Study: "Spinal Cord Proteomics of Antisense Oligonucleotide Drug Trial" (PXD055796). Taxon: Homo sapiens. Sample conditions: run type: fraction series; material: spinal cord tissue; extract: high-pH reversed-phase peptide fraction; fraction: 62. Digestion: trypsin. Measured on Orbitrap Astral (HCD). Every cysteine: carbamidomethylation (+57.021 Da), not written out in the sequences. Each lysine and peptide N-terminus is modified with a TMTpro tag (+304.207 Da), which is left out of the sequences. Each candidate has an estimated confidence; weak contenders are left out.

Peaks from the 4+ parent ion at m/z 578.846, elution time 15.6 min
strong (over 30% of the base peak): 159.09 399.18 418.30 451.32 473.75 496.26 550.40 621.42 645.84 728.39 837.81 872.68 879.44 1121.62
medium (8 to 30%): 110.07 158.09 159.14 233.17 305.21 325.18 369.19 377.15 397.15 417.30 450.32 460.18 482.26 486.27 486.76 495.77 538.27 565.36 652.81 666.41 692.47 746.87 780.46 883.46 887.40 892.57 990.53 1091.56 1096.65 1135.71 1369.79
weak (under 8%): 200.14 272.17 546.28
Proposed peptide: IFNTNNLWISLAAVK [very strong, 98%]
Mods: only the fixed ones | Formula: C96[13C]14H176N22[15N]4O27 | Theoretical neutral mass: 2311.3549 Da | Explained intensity: 27% | Cleavages seen: 7 of 14 | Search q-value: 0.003 | From protein: UTP--glucose-1-phosphate uridylyltransferase (UGP2, Q16851) | Protein positions: 326-340 | Neutral mass: 2311.355 Da
Fragment assignments:
y3: 621.42
immonium W: 159.09
y1: 451.32
b7: 1121.62
b1: 418.30
b6-H2O: 990.53
b2: 565.36
b4: 780.46
tag ion: 305.21
y6: 892.57